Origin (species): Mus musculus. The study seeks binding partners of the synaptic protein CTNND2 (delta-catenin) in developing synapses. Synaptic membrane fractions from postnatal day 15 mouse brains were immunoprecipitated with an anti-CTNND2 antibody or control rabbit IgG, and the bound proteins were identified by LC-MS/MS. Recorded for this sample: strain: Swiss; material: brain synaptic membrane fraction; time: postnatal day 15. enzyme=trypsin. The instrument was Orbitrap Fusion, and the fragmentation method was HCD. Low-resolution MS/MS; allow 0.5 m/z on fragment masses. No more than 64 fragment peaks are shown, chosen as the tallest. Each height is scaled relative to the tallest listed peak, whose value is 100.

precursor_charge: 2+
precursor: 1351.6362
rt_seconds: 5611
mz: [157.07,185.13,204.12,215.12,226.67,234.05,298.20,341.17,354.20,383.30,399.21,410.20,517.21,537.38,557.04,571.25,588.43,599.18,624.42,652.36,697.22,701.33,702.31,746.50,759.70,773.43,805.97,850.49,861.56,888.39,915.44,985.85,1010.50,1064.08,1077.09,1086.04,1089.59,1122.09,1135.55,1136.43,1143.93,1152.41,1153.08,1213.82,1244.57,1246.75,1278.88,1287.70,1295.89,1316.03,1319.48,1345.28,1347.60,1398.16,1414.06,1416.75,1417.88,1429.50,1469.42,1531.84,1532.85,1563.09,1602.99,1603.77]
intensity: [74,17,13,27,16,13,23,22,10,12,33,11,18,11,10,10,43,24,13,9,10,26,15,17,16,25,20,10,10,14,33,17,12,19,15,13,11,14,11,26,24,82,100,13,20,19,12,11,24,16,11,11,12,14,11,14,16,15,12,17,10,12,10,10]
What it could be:
1. ALLTPQDEECADGDTEVDVIAEQLK, 99%
Elemental formula: C113H184N28O46S | Monoisotopic mass: 2701.2640 Da | Error: -2.3 ppm | Protein match: DmX-like protein 2 (Dmxl2, Q8BPN8) | Position in protein: 2014-2038 | Neutral mass: 2701.258 Da
Interpreted peaks: 157.07 is a2; 185.13 is b2; 298.20 is b3; 399.21 is b4; 517.21 is y4; 571.25 is y5-NH3; 588.43 is y5; 624.42 is b6; 701.33 is y6; 702.31 is y6 isotope; 850.49 is b8-H2O; 915.44 is y8; 1152.41 is y21^2+; 1244.57 is y11; 1316.03 is y24^2+; 1416.75 is y13; 1531.84 is y14; 1532.85 is y14 isotope; 1602.99 is y15